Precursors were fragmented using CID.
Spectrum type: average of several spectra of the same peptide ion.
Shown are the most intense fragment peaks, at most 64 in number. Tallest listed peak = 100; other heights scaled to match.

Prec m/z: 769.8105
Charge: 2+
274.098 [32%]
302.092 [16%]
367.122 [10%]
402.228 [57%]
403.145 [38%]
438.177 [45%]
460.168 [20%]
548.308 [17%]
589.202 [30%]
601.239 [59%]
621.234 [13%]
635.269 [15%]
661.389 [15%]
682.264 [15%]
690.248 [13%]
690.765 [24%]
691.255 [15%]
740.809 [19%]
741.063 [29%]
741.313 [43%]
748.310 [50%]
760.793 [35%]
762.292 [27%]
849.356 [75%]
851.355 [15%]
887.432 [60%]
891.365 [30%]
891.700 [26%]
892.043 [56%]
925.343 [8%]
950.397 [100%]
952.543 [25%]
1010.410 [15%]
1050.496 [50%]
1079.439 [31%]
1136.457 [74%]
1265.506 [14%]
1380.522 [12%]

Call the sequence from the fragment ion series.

The precursor at m/z 769.8105, charge 2+, has a neutral mass of 1537.606 Da.

From a start of water plus a proton (19.018), the y ions read from the C-terminal end:
y? 438.177: +419.159 = an open gap
y? 601.239: +163.062 = Y
y? 748.310: +147.071 = F
y? 849.356: +101.046 = T
y? 950.397: +101.041 = T
y? 1079.439: +129.042 = E
y? 1136.457: +57.018 = G
y? 1265.506: +129.049 = E
y? 1380.522: +115.016 = D
Gap from the last y ion to MH+: 158.09 = an open gap

b ions in order from the N-terminus, measured from a proton (1.007):
b? 274.098: +273.091 = an open gap
b? 403.145: +129.047 = E
b? 460.168: +57.023 = G
b? 589.202: +129.034 = E
b? 690.248: +101.046 = T

From these steps alone: [158.09]DEGETTFY[419.159].

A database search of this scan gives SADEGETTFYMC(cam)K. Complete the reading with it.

- SA: calculated 158.069, observed 158.09
- MC(cam)K: calculated 419.166, observed 419.159
Its calculated mass is 1537.606 Da, and the precursor gives 1537.606.

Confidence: 99%
Matched peaks: 438.177 -> y3, 601.239 -> y4, 748.310 -> y5, 849.356 -> y6, 950.397 -> y7, 1079.439 -> y8, 1136.457 -> y9, 1265.506 -> y10, 1380.522 -> y11, 690.765 -> y11^2+, 274.098 -> b3, 403.145 -> b4, 460.168 -> b5, 589.202 -> b6, 690.248 -> b7, 682.264 -> y11-NH3^2+, 760.793 -> p-H2O^2+, 302.092 -> int(DEG)